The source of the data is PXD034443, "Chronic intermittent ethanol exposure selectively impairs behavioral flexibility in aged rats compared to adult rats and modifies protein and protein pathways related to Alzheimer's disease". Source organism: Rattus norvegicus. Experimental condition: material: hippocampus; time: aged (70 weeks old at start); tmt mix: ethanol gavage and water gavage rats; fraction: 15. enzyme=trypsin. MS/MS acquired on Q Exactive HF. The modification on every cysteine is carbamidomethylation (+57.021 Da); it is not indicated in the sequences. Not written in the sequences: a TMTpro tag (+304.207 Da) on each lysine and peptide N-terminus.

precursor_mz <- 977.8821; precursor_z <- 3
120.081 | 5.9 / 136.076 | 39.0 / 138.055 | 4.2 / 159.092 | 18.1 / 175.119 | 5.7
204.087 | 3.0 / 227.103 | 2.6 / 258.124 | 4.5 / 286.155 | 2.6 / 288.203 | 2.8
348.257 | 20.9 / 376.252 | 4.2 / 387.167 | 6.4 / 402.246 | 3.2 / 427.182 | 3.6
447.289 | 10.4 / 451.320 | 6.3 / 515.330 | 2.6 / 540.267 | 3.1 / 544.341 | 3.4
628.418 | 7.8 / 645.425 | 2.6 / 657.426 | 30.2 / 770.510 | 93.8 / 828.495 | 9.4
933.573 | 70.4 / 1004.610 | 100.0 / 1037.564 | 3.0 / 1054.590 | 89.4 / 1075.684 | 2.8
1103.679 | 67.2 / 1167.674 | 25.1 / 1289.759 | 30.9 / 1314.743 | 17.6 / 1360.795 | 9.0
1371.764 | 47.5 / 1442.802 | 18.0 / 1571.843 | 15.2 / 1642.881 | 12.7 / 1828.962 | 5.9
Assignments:
y1: 175.119
y2: 288.203
y3: 402.246
y4: 515.330
y5: 628.418
y7: 828.495
y9: 1054.590
y10: 1167.674
y11: 1314.743
y12: 1371.764
y13: 1442.802
y14: 1571.843
y15: 1642.881
y16: 1828.962
b1: 376.252
b2: 447.289
b3: 544.341
b4: 657.426
b5: 770.510
b6: 933.573
b7: 1004.610
b8: 1103.679
b9: 1289.759
b10: 1360.795
y9-NH3: 1037.564
a1: 348.257
a8: 1075.684
int PE: 227.103
int WA: 258.124
int VW: 286.155
int WAE: 387.167
int PEAE: 427.182
int PEAEL: 540.267
imm(F): 120.081
imm(Y): 136.076
imm(W): 159.092
Candidates:
  AAPILYAVWAEAGFLPEAELLNLR, probability 99%
Mods: only the fixed ones | Molecular formula: C133[13C]7H216N30[15N]2O36 | Monoisotopic mass: 2930.6231 Da | Precursor mass error: +0.5 ppm | Share of listed intensity explained: 98% | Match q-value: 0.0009 | Species: Rattus norvegicus | Measured neutral mass: 2930.624 Da | Specificity: one end was not made by the enzyme | Order not shown by the fragments: P16-E17, A18-E19